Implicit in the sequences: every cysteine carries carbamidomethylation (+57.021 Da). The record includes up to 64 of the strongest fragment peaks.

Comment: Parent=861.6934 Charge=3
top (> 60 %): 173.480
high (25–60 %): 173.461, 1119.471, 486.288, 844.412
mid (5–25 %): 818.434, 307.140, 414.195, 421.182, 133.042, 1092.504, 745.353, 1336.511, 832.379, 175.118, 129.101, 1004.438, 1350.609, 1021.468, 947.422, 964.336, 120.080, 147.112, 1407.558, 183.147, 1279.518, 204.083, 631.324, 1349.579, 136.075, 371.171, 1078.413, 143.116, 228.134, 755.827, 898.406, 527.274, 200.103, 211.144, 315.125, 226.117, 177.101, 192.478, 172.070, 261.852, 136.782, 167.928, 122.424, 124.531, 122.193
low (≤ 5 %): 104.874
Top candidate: ESMVCAGGDGIVAGCN(+0.98)GDSGGPLNCK, very likely
Molecular formula: C100H163N31O41S4; Theoretical neutral mass: 2582.0506 Da; Error: +3.0 ppm; Backbone bonds with an ion: 13 of 25; Observed mass: 2582.058 Da
Labelled peaks:
129.101  y1-H2O
133.042  C(cam) immonium
147.112  y1
228.134  int(VAG)
307.140  y2
421.182  y3
631.324  y5
745.353  y7
832.379  y8
947.422  y9
964.336  b10
1004.438  y10
1119.471  y11
1279.518  y12
1336.511  y13
1407.558  y14

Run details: Sample species: Labeo rohita. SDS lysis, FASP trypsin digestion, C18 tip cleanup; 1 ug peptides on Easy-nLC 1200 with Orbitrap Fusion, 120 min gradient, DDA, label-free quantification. Sample conditions: material: intestine tissue; treatment: vehicle (PBS injection); time: 48 hours post infection. The protease here was trypsin. MS2 spectra: HCD, acquired on Orbitrap Fusion.